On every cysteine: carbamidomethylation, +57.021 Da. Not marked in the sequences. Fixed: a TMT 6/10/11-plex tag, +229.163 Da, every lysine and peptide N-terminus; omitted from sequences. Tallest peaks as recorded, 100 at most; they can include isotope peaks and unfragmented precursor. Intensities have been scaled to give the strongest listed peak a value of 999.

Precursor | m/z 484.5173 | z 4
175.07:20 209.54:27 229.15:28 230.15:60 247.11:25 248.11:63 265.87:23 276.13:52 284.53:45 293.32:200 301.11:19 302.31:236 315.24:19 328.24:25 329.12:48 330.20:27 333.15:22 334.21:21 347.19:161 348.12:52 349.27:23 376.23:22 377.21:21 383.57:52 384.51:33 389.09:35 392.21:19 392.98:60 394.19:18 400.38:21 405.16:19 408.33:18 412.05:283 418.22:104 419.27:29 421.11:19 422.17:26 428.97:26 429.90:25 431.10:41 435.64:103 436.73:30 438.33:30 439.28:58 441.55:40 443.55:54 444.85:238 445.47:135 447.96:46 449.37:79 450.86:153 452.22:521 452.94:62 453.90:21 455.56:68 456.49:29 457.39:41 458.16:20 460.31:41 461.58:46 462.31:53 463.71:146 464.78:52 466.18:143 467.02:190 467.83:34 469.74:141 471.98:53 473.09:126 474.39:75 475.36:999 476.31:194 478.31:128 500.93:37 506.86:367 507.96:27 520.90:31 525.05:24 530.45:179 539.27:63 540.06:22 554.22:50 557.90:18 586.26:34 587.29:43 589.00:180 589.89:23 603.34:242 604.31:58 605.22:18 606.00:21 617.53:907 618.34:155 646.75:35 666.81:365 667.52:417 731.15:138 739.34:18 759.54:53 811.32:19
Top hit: SHRPQQNVGVQGAATR (99%)
Formula: C77[13C]4H136N29[15N]O25; Theoretical neutral mass: 1934.0397 Da; Mass error: +0.2 ppm; Explained intensity: 46%; Bond coverage: 7 of 15; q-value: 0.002; Taxon: Homo sapiens; Measured neutral mass: 1934.040 Da
Peaks accounted for: 276.13 = y2, 302.31 = y6++, 347.19 = y3, 412.05 = b9+++, 418.22 = y4, 419.27 = y4 M+1, 475.36 = y5, 476.31 = y5 M+1, 506.86 = b12+++, 530.45 = b13+++ or b7-H2O++, 589.00 = b8++, 603.34 = y6, 604.31 = y6 M+1, 617.53 = b9++, 666.81 = b10++, 731.15 = b11++

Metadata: The sample analysed here came from Homo sapiens. Reduction with DTT, chloroacetamide alkylation, trypsin digestion, C18 desalting, TMT10plex labeling, pooled, high-pH reversed-phase fractionation into 8 fractions; nano-LC C18 50 cm, Orbitrap Fusion, multinotch SPS-MS3 quantitation. Proteins were digested with trypsin. Setup: Orbitrap Fusion, CID. MS2 resolution: low (0.5 m/z tolerance).